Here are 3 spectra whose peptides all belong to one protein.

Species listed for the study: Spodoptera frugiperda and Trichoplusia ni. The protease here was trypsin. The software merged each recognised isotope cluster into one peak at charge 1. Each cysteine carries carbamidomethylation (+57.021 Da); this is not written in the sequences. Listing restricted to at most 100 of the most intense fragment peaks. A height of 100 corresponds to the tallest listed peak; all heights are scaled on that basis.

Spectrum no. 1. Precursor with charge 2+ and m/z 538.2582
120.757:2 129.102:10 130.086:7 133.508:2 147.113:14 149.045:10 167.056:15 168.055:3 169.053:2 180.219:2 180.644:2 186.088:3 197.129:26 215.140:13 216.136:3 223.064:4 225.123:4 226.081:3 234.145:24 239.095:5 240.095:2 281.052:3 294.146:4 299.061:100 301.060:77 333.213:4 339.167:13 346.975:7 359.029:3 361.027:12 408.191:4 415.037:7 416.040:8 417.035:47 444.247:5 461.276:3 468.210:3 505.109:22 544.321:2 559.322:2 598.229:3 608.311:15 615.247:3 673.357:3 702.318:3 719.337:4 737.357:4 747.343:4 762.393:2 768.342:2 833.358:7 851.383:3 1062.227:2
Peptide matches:
- [-17.0265]-QLNEM[+15.9949]QVSK: 99%
What each peak is: {"y1-18": 129.102, "y1-17": 130.086, "y1": 147.113, "a2": 197.129, "y2-18": 216.136, "b2": 225.123, "y2": 234.145, "y3": 333.213, "b3": 339.167, "y4-17": 444.247, "y4": 461.276, "b4": 468.210, "b5-17": 598.229, "y5": 608.311, "b5": 615.247, "y6-64": 673.357, "y6-18": 719.337, "y6": 737.357, "y7": 851.383}

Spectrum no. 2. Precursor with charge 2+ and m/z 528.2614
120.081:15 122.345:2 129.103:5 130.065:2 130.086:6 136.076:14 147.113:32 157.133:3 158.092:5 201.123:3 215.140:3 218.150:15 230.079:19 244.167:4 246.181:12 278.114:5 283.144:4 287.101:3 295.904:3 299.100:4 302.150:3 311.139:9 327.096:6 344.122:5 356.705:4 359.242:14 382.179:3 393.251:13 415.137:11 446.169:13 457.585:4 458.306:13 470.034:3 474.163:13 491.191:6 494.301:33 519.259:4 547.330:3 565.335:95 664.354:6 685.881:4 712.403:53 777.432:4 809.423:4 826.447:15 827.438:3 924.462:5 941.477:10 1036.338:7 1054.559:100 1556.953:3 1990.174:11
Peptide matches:
- GGDNFATFVK: 99%
What each peak is: {"Imm-F": 120.081, "y1-18": 129.103, "y1-17": 130.086, "y1": 147.113, "b3": 230.079, "y2": 246.181, "internal-GDN": 287.101, "b4-17": 327.096, "b4": 344.122, "y6(2+)": 356.705, "y3": 393.251, "b5-17": 474.163, "b5": 491.191, "y4": 494.301, "parent-18(2+)": 519.259, "y5-18": 547.330, "y5": 565.335, "y6": 712.403, "y7-17": 809.423, "y7": 826.447, "y8": 941.477}

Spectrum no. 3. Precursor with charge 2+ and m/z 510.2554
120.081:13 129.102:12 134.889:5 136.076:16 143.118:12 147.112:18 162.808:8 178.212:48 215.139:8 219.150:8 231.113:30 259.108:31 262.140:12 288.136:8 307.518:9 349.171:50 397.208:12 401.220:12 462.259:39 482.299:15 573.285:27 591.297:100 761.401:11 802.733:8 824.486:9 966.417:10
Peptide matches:
- [-17.0265]-QFGLEISDK: 99%
What each peak is: {"Imm-F": 120.081, "y1-18": 129.102, "y1": 147.112, "a2": 231.113, "b2": 259.108, "y2": 262.140, "a3": 288.136, "y3": 349.171, "y4": 462.259, "y5-18": 573.285, "y5": 591.297, "y7": 761.401}

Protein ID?
Protein argonaute-2-like (LOC113497680, A0A7E5VYF7, Trichoplusia ni).

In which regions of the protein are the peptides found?
GGDNFATFVK (486-495), QLNEMQVSK (591-599), QFGLEISDK (632-640).

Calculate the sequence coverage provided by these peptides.
Sequence coverage is 3% (28 of 1071 residues).